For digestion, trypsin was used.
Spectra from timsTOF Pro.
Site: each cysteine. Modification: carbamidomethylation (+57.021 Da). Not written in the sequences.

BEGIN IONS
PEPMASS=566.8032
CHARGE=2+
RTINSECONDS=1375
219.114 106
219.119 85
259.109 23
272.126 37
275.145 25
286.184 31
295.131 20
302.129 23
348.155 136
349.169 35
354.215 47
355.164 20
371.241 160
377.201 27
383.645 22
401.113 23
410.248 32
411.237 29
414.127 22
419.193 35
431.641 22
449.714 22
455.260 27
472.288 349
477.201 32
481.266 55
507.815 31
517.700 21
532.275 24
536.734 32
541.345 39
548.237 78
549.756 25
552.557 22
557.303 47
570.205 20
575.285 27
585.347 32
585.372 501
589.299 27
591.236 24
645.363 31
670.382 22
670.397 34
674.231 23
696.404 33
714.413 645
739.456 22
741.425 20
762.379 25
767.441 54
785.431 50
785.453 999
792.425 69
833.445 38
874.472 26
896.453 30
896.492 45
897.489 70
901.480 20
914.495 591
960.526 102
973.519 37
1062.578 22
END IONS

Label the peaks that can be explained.
371.241 y3 +PVR; 472.288 y4 +T; 585.372 y5 +I; 714.413 y6 +E; 785.453 y7 +A; 914.495 y8 +E; 219.114 b2 +AF; 348.155 b3 +E; 419.193 b4 +A; 548.237 b5 +E; 354.215 y3-NH3; 455.260 y4-NH3; 696.404 y6-H2O; 767.441 y7-H2O; 896.492 y8-H2O; 477.201 int(FEAE)

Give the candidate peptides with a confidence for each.
AFEAEITPVR
Estimated probability: 99%
Other candidates: -